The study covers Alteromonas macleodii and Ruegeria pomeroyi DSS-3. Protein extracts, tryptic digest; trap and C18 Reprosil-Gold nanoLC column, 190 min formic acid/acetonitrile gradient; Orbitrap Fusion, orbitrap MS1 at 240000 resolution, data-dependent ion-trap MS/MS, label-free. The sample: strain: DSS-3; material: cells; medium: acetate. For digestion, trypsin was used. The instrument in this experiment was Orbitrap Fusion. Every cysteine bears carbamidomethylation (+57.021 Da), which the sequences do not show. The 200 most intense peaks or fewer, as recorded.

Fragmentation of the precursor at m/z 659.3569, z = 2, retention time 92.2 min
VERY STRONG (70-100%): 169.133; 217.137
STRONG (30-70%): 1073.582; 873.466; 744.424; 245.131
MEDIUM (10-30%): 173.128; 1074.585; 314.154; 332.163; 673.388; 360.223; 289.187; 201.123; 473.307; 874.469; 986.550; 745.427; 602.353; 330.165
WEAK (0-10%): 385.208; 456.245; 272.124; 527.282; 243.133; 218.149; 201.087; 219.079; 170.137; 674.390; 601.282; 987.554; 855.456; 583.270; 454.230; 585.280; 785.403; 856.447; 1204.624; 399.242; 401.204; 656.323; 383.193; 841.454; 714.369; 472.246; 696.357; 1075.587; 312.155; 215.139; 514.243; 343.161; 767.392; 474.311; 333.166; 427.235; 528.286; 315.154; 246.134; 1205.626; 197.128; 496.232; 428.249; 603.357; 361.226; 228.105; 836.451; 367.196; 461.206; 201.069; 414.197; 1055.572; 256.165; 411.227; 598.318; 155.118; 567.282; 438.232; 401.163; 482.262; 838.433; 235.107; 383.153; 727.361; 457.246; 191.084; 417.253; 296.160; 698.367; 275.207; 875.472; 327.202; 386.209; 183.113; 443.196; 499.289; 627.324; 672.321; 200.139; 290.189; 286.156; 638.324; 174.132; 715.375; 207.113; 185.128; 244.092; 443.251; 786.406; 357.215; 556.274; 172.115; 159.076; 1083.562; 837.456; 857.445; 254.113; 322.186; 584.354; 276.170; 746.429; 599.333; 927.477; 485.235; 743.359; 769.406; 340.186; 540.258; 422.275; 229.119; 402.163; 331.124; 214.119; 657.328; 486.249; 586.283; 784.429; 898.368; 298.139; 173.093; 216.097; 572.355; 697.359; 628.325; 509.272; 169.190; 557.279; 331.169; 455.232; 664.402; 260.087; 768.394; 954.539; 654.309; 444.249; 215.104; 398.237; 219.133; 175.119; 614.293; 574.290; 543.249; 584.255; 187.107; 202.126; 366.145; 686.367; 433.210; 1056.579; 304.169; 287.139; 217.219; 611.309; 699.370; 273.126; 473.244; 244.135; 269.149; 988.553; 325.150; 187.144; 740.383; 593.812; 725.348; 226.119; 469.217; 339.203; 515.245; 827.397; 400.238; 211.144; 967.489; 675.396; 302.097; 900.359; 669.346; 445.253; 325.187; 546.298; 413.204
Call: LMSLEAAELAAAK - near certain, 99%
PTMs: none
Molecular formula: C57H100N14O19S
Monoisotopic mass: 1316.7010 Da
Matched intensity: 63%
Backbone bonds with an ion: 11 of 12
Organism: Ruegeria pomeroyi
Interpreted peaks:
217.137 → a2
1073.582 → y11
873.466 → y9
744.424 → y8
245.131 → b2
1074.585 → y11 13C
314.154 → b3-H2O
332.163 → b3
673.388 → y7
360.223 → y4
289.187 → y3
201.123 → y2-NH3
473.307 → y5
874.469 → y9 13C
986.550 → y10
745.427 → y8 13C
602.353 → y6
330.165 → SLE internal
385.208 → LEAA internal
272.124 → EAA internal
243.133 → LE internal
218.149 → y2
201.087 → EA internal
219.079 → MS internal
674.390 → y7 13C
987.554 → y10 13C
855.456 → y9-H2O
856.447 → y9-NH3
1204.624 → y12
401.204 → SLEA internal
1075.587 → y11 13C2
312.155 → SLE-H2O internal
215.139 → LE-CO internal
474.311 → y5 13C
333.166 → b3 13C
427.235 → b4-H2O
315.154 → b3-H2O 13C
246.134 → b2 13C
1205.626 → y12 13C
603.357 → y6 13C
361.226 → y4 13C
461.206 → MSLE internal
201.069 → MS-H2O internal
1055.572 → y11-H2O
256.165 → LAA internal
401.163 → EAAE internal
191.084 → MS-CO internal
875.472 → y9 13C2
327.202 → LAAA internal
386.209 → LEAA internal 13C
200.139 → y2-H2O
290.189 → y3 13C
185.128 → LA internal
556.274 → b5-H2O
857.445 → y9-NH3 13C
254.113 → EAA-H2O internal
746.429 → y8 13C2
402.163 → EAAE internal 13C
214.119 → AAA internal
173.093 → EA-CO internal
557.279 → b5-H2O 13C
331.169 → SLE internal 13C
574.290 → b5
202.126 → y2-NH3 13C
1056.579 → y11-H2O 13C
304.169 → a3
273.126 → EAA internal 13C
244.135 → LE internal 13C
988.553 → y10 13C2
593.812 → y12-H2O²⁺
827.397 → b8-H2O
675.396 → y7 13C2
546.298 → a5